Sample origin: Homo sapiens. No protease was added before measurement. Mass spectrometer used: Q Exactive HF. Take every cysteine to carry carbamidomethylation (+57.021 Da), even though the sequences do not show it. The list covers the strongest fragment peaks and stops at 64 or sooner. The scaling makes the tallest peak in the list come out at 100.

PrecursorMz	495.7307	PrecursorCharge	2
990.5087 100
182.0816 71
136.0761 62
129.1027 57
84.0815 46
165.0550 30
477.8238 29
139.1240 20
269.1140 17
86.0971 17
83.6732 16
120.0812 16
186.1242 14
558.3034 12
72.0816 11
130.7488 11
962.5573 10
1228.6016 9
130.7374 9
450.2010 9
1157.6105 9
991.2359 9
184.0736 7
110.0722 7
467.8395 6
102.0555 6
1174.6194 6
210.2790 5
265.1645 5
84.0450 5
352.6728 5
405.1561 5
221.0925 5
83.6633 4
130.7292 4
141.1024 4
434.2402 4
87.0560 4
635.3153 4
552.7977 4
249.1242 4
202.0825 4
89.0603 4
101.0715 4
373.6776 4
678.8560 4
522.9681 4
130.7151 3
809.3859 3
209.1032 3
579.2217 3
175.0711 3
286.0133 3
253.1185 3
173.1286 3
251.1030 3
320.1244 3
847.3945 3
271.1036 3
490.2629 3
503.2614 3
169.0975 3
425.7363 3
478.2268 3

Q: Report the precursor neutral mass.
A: Using (m/z − 1.00728) × 2, the mass is 989.447 Da.

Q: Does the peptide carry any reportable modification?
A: Negative.

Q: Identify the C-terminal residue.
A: Y = tyrosine.

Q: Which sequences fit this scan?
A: GKTFSNSSY - 0.99

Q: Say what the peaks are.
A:
- immonium K-NH3, 84.08
- immonium N, 87.06
- immonium F, 120.08
- immonium Y, 136.08
- b2-NH3, 169.10
- y1, 182.08
- b2, 186.12
- y2-H2O, 251.10
- y2, 269.11
- b7-H2O++, 352.67
- b4, 434.24
- internal TFSN, 450.20
- b5-H2O, 503.26
- b6, 635.32
- b8, 809.39

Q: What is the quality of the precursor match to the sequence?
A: With a calculated m/z of 495.7300, the error comes to +1.4 ppm.

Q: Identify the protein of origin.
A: Zinc finger protein 557 (ZNF557, Q8N988), residues 235 to 243.

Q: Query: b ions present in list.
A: b2, b4, b6 and b8.

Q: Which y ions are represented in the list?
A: y1 and y2.